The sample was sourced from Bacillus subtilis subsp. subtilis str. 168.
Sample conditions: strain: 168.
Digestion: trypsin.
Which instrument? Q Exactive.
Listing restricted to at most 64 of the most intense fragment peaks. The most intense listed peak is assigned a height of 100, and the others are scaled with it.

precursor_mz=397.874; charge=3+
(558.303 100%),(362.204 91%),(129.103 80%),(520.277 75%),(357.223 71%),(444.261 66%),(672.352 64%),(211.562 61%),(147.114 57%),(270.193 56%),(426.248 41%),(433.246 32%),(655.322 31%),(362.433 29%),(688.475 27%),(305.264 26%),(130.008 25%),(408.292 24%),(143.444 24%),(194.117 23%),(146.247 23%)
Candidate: RLSSNNSASQK 99%
Modified residues: none; Theoretical neutral mass: 1190.6004 Da; Intensity explained: 74%; Protein's organism: Bacillus subtilis; Cleavage: one end was not made by the enzyme; Residues the ladder does not order: R1-L2, S9-Q10
Ion assignments: 129.103 y1-18, 147.114 y1, 270.193 b2, 357.223 b3, 362.204 y3, 426.248 b4-18, 433.246 y4, 444.261 b4, 520.277 y5, 558.303 b5, 655.322 b6-17, 672.352 b6